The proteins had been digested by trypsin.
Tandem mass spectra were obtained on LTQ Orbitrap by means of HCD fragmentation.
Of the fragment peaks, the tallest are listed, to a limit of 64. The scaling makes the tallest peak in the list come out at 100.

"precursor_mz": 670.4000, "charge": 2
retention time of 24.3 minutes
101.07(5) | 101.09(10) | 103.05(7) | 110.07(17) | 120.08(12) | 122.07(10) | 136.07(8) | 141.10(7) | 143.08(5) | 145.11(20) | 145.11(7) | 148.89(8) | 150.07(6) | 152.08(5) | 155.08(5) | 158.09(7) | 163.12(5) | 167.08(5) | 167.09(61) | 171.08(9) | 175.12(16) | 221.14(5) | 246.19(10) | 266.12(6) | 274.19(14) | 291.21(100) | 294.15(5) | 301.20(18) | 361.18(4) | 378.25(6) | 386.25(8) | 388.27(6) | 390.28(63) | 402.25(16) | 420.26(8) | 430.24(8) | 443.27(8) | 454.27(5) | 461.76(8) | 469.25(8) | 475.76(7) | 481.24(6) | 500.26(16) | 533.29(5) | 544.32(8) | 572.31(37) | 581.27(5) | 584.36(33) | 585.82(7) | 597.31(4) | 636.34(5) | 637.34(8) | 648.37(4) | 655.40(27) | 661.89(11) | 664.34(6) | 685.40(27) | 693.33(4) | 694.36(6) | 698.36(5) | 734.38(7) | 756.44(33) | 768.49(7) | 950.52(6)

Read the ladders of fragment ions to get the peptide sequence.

The precursor has m/z 670.4000 and charge 2+, which gives a neutral mass of 1338.785 Da.

y series from the C-terminal end, starting value H2O + H+ (19.018):
y1 291.21: +272.19 = K(+144.10)
y2 390.28: +99.07 = V
y3 584.36: +194.08 = H(+57.02)
y4 655.40: +71.04 = A
y5 768.49: +113.09 = L/I
From the last y ion up to MH+: 571.30 = a stretch of undetermined residues

b ladder as read from the N-terminus, with a proton (1.007) as the base:
b2 386.25: +385.24 = maybe L/I + Q, after taking off the terminal +144.10; order not shown
b3 443.27: +57.02 = G
b4 572.31: +129.04 = E
b5 685.40: +113.09 = L/I
b6 756.44: +71.04 = A
b7 950.52: +194.08 = H(+57.02)
The gap from the last b ion to the whole peptide (MH+, less water) is 371.26, which corresponds to maybe K(+144.10) + V; order not shown

Reading, N- to C-terminus: <385.24>GELAH[+57.0215]VK[+144.1021] (unresolved stretches are given as masses). I and L are not distinguished.

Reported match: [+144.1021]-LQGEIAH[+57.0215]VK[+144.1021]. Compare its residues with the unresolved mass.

385.24: [+144.1021]-LQ, 385.245 by calculation
Whole peptide: calculated 1338.786 Da, measured 1338.785.

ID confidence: 90%
Fragment matches: 291.21: y1; 390.28: y2; 584.36: y3; 655.40: y4; 768.49: y5; 386.25: b2; 443.27: b3; 572.31: b4; 685.40: b5; 756.44: b6; 950.52: b7; 475.76: b7^2; 274.19: y1-17; 533.29: y8-17^2; 544.32: a4; 661.89: precursor-17^2; 266.12: internal AH[+57.0215]; 294.15: internal H[+57.0215]V; 101.07: imm. Q; 110.07: imm. H; 145.11: cleaved tag